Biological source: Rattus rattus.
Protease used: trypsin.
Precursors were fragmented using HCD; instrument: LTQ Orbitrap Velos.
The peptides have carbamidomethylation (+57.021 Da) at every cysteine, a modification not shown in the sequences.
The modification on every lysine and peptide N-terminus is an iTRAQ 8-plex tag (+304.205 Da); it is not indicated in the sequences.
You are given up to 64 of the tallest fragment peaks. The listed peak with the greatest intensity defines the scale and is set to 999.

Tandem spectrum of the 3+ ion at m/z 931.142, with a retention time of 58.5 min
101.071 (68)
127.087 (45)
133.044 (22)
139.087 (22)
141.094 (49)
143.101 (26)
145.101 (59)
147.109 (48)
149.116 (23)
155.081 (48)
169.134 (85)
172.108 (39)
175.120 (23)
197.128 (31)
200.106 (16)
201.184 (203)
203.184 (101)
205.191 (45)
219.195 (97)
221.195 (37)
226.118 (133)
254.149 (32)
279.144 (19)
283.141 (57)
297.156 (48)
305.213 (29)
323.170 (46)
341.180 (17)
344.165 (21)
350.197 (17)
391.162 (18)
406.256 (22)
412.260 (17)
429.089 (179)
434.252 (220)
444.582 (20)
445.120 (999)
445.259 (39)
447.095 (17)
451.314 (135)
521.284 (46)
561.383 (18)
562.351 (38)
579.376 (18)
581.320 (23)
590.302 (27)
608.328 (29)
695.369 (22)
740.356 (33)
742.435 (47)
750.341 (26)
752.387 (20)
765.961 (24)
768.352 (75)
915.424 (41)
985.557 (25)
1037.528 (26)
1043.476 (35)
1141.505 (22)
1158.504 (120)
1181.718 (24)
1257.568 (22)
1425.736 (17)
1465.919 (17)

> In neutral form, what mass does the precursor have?
2790.404 Da [(m/z − 1.00728) × 3].

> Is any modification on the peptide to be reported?
No, there is none to report.

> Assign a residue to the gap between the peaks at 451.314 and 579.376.
The gap equals 128.062 and corresponds to glutamine (Q), which has a residue mass of 128.059.

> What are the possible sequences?
- ESSCFQDVGPQAPVGSVYQK	99%

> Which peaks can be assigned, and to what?
434.252 = b1; 451.314 = y1; 1158.504 = b7; 768.352 = b4; 101.071 = immonium Q; 283.141 = internal GPQ; 297.156 = internal PQA; 742.435 = y3; 521.284 = b2; 915.424 = b5; 562.351 = y2-NH3; 1043.476 = b6; 740.356 = a4; 254.149 = internal VGP; 608.328 = b3; 305.213 = cleaved tag; 590.302 = b3-H2O; 750.341 = b4-H2O; 985.557 = y6; 1141.505 = b7-NH3; 133.044 = immonium C(cam); 1257.568 = b8; 406.256 = a1; 579.376 = y2; 391.162 = internal FQD; 341.180 = internal PVGS

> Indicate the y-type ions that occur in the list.
y1, y2, y3 and y6.

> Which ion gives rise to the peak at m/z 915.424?
Identity of m/z 915.424: b5 - the first 5 residues (ESSCF), charge 1+.